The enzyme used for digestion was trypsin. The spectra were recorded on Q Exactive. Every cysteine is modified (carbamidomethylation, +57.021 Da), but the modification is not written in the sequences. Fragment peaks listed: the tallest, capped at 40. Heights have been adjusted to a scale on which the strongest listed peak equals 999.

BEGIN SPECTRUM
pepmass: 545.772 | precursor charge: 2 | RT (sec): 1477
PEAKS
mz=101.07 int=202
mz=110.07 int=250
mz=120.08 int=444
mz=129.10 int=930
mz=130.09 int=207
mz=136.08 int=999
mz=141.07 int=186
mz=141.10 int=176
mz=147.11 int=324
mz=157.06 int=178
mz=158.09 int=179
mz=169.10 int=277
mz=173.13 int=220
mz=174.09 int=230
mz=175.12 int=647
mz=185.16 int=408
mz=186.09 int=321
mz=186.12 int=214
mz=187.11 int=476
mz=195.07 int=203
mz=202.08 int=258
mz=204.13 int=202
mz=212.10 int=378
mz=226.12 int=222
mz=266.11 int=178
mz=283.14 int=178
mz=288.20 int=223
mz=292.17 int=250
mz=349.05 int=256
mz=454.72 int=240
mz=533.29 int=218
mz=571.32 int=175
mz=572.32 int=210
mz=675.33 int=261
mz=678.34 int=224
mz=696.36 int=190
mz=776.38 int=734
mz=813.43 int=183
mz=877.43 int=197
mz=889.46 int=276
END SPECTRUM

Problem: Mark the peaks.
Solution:
* 158.09 = y(1)-NH3
* 174.09 = a(2)
* 175.12 = y(1)
* 202.08 = b(2)
* 288.20 = y(2)
* 675.33 = y(5)
* 776.38 = y(6)
* 889.46 = y(7)

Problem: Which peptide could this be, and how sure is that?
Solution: NSLTEEELR [99%]

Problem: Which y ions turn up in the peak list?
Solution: y1, y2, y5, y6 and y7.

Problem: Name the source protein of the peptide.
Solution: UDP-galactose transporter 2-like (LOC104230384, A0A1U7WNG0, Nicotiana sylvestris), residues 315 to 323.

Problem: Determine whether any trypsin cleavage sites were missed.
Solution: No missed sites.